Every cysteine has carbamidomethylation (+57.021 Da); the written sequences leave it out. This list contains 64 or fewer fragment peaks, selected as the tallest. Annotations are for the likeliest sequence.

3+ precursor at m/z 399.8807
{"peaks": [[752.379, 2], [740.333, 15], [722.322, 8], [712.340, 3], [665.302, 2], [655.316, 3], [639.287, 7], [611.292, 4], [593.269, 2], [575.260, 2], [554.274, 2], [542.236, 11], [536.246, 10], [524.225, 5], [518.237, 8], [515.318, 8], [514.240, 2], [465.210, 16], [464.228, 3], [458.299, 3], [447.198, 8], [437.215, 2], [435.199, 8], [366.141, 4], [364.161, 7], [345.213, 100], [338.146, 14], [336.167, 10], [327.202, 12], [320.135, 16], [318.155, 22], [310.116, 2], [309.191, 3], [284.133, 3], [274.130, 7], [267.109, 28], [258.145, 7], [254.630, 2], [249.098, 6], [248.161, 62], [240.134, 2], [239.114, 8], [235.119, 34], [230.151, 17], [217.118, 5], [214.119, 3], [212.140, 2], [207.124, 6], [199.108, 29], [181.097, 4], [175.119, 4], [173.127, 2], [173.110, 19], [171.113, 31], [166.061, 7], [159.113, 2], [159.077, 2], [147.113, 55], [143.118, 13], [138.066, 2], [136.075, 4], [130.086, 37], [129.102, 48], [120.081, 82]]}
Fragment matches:
120.081,imm. F
129.102,y1-H2O
130.086,y1-NH3
147.113,y1
171.113,a2
173.110,y3++
181.097,b2-H2O
199.108,b2
207.124,int PH-CO
230.151,y2-H2O
235.119,int PH
239.114,int HE-CO
248.161,y2
249.098,int HE-H2O
267.109,int HE
318.155,b3-H2O
320.135,int HEA-H2O
327.202,y3-H2O
336.167,b3
338.146,int HEA
345.213,y3
364.161,int PHE
435.199,int PHEA
437.215,a4
447.198,b4-H2O
458.299,y4
465.210,b4
515.318,y5
518.237,b5-H2O
536.246,b5
639.287,int PHEAFG
665.302,b6-H2O
712.340,a7
722.322,b7-H2O
740.333,b7
Call: TPHEAFGIPTK (99%)
Modifications: none | Calculated mass: 1196.6190 Da | Intensity explained: 87% | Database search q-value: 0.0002 | Protein match: Glutamate mutase epsilon subunit (glmE, Q73KI2) | Protein positions: 327-337 | Taxon: Treponema denticola | Order not fixed by the main ion series: T1-P2

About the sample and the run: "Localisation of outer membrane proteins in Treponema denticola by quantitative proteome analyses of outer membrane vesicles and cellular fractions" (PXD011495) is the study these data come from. Derived from Treponema denticola ATCC 35405. The sample: strain: ATCC 35405. Digestion: trypsin. Mass spectrometer: Q Exactive.